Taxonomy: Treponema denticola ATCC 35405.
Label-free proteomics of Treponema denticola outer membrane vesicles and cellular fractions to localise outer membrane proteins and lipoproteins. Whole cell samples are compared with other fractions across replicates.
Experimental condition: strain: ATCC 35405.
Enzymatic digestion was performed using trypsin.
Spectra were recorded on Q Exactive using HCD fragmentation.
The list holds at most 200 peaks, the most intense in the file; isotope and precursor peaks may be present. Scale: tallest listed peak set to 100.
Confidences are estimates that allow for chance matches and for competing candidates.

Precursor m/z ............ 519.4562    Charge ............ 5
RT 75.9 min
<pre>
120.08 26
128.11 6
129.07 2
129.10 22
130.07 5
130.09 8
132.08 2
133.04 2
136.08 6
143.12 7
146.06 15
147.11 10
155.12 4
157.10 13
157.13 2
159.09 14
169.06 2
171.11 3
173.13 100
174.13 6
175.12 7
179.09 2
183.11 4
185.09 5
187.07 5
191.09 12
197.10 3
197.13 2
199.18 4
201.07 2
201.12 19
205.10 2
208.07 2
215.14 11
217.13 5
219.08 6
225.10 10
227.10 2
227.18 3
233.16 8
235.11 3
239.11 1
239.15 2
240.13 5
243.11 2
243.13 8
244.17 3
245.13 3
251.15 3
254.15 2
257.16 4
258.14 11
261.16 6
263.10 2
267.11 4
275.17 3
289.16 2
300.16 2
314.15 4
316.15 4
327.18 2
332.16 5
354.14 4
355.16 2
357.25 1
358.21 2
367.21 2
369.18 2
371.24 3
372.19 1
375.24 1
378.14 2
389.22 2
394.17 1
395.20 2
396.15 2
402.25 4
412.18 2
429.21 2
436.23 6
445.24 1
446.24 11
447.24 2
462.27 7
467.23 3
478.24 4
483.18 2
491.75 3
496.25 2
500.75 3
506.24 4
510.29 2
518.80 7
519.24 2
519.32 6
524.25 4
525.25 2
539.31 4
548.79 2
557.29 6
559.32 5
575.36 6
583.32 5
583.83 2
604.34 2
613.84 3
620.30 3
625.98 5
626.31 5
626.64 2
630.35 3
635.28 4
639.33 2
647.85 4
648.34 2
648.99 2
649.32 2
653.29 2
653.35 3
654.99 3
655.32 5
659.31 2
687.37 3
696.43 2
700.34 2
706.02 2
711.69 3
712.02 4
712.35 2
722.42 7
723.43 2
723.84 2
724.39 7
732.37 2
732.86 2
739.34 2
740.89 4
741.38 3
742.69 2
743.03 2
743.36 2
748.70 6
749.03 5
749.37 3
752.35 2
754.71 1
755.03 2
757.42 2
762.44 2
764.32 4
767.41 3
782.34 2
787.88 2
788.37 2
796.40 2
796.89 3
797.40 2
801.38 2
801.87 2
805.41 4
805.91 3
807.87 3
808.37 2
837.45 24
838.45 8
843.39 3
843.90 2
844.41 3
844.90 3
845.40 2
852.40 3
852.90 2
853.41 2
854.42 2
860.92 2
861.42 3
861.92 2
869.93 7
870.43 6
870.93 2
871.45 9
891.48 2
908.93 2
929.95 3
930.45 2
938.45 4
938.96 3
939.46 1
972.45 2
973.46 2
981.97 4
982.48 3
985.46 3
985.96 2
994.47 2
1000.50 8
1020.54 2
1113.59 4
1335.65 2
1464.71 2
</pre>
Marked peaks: 147.11 y1, 275.17 y2, 389.22 y3, 446.24 y4, 559.32 y5, 630.35 y6, 767.41 y7, 583.32 y10++, 647.85 y11++, 740.89 y12++, 805.41 y13++, 869.93 y14++, 938.45 y15++, 625.98 y15+++, 981.97 y16++, 654.99 y16+++, 711.69 y18+++, 754.71 y19+++, 219.08 b2, 332.16 b3, 129.10 y1-H2O, 130.09 y1-NH3, 257.16 y2-H2O, 258.14 y2-NH3, 372.19 y3-NH3, 429.21 y4-NH3, 510.29 y9-NH3++, 732.37 y12-NH3++, 796.40 y13-H2O++, 796.89 y13-NH3++, 860.92 y14-H2O++, 861.42 y14-NH3++, 929.95 y15-NH3++, 201.07 b2-H2O, 314.15 b3-H2O, 191.09 a2, 300.16 internal LEG, 354.14 internal SHE, 378.14 internal HEE-H2O, 395.20 internal GLSH, 396.15 internal HEE, 467.23 internal LSHE, 159.09 imm. W, 447.24 y4 isotope, 583.83 y10++ isotope, 626.31 y15+++ isotope, 626.64 y15+++ 2nd isotope, 648.34 y11++ isotope, 655.32 y16+++ isotope, 712.02 y18+++ isotope, 741.38 y12++ isotope, 805.91 y13++ isotope, 861.92 y14-NH3++ isotope, 870.43 y14++ isotope, 870.93 y14++ 2nd isotope, 930.45 y15-NH3++ isotope, 938.96 y15++ isotope, 939.46 y15++ 2nd isotope, 982.48 y16++ isotope
Match: MSLEGLSHEEWEELRHALGNQK, confident, 99%
Elemental formula: C111H173N33O37S
Theoretical neutral mass: 2592.2391 Da
Mass error: +2.1 ppm
Share of listed intensity explained: 28%
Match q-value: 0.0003
Source protein: Serine hydroxymethyltransferase (glyA, Q73JA7)
Protein positions: 155-176
Species: Treponema denticola
Probable second peptide in the scan: SPFLLEFANHLNR, 3+, precursor 519.95. Ions: 175.12 y1, 185.09 b2, 289.16 y2, 402.25 y3, 445.24 b4, 539.31 y4, 653.35 y5, 724.39 y6, 871.45 y7, 1000.50 y8, 1113.59 y9